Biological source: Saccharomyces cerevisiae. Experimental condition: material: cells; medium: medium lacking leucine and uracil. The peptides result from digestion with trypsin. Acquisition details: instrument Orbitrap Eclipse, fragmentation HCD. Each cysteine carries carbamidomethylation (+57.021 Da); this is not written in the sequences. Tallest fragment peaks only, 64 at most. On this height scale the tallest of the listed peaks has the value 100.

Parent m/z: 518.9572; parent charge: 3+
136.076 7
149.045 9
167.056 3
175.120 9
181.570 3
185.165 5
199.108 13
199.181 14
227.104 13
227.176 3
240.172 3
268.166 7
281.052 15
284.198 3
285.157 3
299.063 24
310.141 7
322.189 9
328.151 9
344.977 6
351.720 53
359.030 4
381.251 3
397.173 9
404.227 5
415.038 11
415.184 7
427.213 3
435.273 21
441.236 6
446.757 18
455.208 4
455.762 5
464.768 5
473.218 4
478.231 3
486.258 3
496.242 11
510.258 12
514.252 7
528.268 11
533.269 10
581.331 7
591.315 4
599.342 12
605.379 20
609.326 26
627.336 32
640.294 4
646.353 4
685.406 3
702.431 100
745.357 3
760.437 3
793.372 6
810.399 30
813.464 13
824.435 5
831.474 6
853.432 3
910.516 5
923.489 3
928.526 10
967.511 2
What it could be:
- LPTESVPEPK[Acetyl]LFR 99%
Modifications: acetylation on K10 | Molecular formula: C72H115N17O21 | Mass error: +2.8 ppm | Backbone bonds with an ion: 9 of 12 | Taxon: Saccharomyces cerevisiae | Observed mass: 1553.850 Da
Peak identities: 702.431 y5, 351.720 y5++, 627.336 b6, 609.326 b6-H2O, 435.273 y3, 605.379 y4, 227.104 internal PE, 199.108 internal PT, 813.464 y6-H2O, 599.342 a6, 510.258 b5-H2O, 528.268 b5, 928.526 y7, 175.120 y1, 322.189 y2, 328.151 internal PTE, 514.252 internal PTESV, 310.141 internal PTE-H2O, 268.166 internal PK[Acetyl], 415.184 internal PTES, 441.236 b4, 831.474 y6, 910.516 y7-H2O, 455.762 y7-H2O++, 464.768 y7++, 240.172 internal PK[Acetyl]-CO, 685.406 y5-NH3, 381.251 internal PK[Acetyl]L, 853.432 b8, 284.198 a3